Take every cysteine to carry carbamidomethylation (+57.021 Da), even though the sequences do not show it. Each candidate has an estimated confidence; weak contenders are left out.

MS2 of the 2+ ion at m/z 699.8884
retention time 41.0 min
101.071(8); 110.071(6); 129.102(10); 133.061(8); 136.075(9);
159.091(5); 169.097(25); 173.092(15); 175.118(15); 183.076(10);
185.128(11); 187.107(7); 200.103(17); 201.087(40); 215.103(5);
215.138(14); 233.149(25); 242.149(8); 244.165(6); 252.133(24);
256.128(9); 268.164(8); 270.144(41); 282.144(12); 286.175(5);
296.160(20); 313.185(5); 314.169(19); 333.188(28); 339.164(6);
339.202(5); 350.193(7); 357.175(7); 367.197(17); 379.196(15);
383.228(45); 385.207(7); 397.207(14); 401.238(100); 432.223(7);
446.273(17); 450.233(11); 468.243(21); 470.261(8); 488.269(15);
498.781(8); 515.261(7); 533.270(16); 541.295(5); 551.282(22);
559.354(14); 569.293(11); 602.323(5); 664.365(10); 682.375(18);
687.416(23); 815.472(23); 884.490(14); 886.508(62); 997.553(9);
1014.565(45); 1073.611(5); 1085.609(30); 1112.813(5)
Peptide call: EALAQAQQIISAR (prob. 0.99)
Modified residues: none
Theoretical neutral mass: 1397.7627 Da
Bond coverage: 10 of 12
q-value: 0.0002
From protein: Protein translocase subunit SecD (secD, P9WGP1)
Species: Mycobacterium tuberculosis
Precursor neutral mass: 1397.762 Da
Residues whose order the peaks leave open: E1-A2, S11-A12
Labelled peaks: 101.07 -> imm(Q), 173.09 -> a2, 175.12 -> y1, 183.08 -> b2-H2O, 201.09 -> b2, 286.18 -> a3, 296.16 -> b3-H2O, 313.19 -> internal LAQ, 314.17 -> b3, 333.19 -> y3, 367.20 -> b4-H2O, 385.21 -> b4, 446.27 -> y4, 498.78 -> y9-H2O^2+, 559.35 -> y5, 687.42 -> y6, 815.47 -> y7, 886.51 -> y8, 997.55 -> y9-NH3, 1014.57 -> y9, 1085.61 -> y10

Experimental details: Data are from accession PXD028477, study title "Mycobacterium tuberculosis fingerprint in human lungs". Organisms in this study: Homo sapiens and Mycobacterium tuberculosis H37Rv. Sample conditions: material: exhaled breath condensate; extract: total protein, trypsin digest. The protease used was trypsin. Acquired on Q Exactive HF-X.